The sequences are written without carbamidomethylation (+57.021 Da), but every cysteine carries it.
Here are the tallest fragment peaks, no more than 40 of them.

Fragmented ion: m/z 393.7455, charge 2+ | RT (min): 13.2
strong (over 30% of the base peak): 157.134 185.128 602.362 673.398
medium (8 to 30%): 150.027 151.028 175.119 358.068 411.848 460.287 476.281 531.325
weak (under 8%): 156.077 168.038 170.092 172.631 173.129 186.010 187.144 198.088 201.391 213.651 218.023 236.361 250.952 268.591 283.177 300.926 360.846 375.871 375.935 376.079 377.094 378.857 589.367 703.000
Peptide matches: {"LAAAK(hib)AR": "40%", "IAAAK(hib)AR": "40%", "LAATLAAR": "5%"}
Measured neutral mass: 785.476 Da
Peak labels for the first candidate: {"157.134": "a2", "175.119": "y1", "185.128": "b2", "460.287": "y3", "531.325": "y4", "602.362": "y5", "673.398": "y6"}

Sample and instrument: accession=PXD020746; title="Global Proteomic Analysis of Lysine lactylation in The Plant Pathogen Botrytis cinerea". Conditions of this sample: organism: Botrytis cinerea; strain: B05.10; material: mycelium; genotype: wild type; medium: YEPD; extract: anti-lactyllysine enriched tryptic peptides. Enzyme used for proteolysis: trypsin. Instrument and fragmentation method: Q Exactive HF, HCD.